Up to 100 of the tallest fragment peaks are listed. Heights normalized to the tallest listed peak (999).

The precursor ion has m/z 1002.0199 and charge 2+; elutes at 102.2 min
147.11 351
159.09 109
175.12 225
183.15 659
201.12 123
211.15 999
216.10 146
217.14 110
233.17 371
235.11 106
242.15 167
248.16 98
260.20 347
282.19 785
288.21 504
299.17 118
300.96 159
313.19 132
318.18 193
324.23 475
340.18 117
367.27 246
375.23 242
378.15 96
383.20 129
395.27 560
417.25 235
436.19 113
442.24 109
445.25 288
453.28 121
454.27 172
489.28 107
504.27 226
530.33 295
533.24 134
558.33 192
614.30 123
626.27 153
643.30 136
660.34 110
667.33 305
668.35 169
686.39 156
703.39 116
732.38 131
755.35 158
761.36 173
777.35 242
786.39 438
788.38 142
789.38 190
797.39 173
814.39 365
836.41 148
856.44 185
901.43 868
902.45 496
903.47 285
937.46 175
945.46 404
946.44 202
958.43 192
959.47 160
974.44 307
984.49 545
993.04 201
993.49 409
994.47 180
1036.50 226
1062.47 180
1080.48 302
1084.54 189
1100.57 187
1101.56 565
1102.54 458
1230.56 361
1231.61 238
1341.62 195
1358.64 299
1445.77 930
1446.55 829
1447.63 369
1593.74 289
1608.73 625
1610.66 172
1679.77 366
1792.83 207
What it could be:
- LPLAYSQETVSFYEDLK	firm
Modifications: none; Elemental formula: C93H139N19O30; Calculated mass: 2001.9935 Da; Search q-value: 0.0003; From protein: Multiple inositol polyphosphate phosphatase 1 (MINPP1, Q9UNW1); Protein positions: 443-459; Organism: Homo sapiens; Precursor neutral mass: 2002.025 Da; Termini: one end was not made by the enzyme; Residues whose order the peaks leave open: Q7-E8, T9-V10
Fragment ions: b2 211.15 | y7 901.43 | a2 183.15 | y13 1608.73 | y9 1101.56 | b4 395.27 | b8 902.45 | b3 324.23 | precursor-NH3^2 993.49 | y16^2 945.46 | y14 1679.77 | y6 814.39 | y1 147.11 | y2 260.20 | y5 667.33 | y11 1358.64 | a5 530.33 | PLAY internal 445.25 | a4 367.27 | y3 375.23 | y4 504.27 | y15 1792.83 | y11-NH3 1341.62 | b5 558.33 | PLAYSQ internal 660.34

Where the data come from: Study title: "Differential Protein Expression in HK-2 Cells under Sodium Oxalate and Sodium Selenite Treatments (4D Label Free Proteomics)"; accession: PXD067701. The analysed material came from Homo sapiens. Experimental condition: strain: HK-2; material: cells; treatment: sodium oxalate. The protease here was trypsin. The peptide ions were fragmented by HCD; the mass spectrometer was Q Exactive.